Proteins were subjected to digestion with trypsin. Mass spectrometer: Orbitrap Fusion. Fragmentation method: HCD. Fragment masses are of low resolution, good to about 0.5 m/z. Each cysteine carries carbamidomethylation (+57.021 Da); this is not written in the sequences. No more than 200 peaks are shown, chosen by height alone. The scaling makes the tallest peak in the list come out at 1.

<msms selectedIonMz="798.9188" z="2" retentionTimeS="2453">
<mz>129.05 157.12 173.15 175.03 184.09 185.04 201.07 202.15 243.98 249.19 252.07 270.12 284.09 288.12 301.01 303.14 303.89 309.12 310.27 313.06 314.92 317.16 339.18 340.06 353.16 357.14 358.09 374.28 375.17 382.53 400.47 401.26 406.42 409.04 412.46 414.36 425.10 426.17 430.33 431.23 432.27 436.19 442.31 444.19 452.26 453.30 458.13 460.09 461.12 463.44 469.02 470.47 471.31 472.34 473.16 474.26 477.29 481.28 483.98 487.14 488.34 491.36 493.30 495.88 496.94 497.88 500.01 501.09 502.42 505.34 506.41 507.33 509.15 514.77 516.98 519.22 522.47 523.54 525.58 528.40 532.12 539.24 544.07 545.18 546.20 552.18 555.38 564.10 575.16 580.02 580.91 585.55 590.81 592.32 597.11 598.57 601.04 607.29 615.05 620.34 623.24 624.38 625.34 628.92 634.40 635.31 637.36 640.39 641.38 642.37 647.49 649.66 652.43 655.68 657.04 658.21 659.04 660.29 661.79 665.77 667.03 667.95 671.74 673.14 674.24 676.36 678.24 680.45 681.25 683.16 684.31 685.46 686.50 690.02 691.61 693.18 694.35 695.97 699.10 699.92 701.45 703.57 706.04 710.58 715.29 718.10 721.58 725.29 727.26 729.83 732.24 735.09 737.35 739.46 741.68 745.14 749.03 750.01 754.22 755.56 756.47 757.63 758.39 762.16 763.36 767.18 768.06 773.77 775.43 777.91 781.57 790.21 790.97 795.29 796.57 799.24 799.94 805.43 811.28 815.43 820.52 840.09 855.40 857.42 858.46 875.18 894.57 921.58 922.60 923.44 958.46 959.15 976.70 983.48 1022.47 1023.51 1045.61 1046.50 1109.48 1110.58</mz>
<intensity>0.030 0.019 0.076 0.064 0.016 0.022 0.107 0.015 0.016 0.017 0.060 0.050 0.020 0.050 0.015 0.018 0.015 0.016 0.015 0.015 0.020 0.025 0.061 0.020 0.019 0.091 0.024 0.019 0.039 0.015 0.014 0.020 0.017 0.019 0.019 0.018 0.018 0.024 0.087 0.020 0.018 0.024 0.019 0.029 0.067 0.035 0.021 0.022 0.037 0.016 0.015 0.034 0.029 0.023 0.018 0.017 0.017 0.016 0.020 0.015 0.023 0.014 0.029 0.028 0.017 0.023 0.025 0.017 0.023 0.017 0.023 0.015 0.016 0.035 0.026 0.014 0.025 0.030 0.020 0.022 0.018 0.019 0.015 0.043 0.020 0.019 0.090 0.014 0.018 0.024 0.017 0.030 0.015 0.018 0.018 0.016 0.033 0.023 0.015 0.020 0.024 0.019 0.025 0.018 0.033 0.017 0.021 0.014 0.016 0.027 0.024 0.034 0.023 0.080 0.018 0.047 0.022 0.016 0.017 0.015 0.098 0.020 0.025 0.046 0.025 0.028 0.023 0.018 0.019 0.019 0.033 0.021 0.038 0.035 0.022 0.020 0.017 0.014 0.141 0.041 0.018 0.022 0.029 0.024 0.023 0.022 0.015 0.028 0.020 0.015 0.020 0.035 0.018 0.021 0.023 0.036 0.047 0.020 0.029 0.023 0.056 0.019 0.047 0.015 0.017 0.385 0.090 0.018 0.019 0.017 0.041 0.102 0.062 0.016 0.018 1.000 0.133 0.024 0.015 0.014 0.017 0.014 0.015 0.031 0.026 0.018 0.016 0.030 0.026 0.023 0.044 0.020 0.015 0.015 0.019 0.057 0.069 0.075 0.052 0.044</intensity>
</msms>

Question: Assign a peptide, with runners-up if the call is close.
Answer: SLSSISTTM[+15.9949]KDLAAR
Estimated confidence: secure, 99%

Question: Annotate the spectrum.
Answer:
175.03,y1
317.16,y3
430.33,y4
545.18,y5
461.12,y8^2+
1022.47,y9
1109.48,y10
555.38,y10^2+
699.10,y13^2+
201.07,b2
288.12,b3
375.17,b4
270.12,b3-H2O
357.14,b4-H2O
658.21,b7-H2O
173.15,a2
358.09,b4-H2O 13C
431.23,y4 13C
546.20,y5 13C
659.04,b7-H2O 13C
1110.58,y10 13C

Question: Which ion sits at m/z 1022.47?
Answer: The ion y9 accounts for m/z 1022.47: the last 9 residues (TTMKDLAAR), charge 1+.

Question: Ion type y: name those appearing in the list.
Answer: y1, y3, y4, y5, y8, y9, y10 and y13.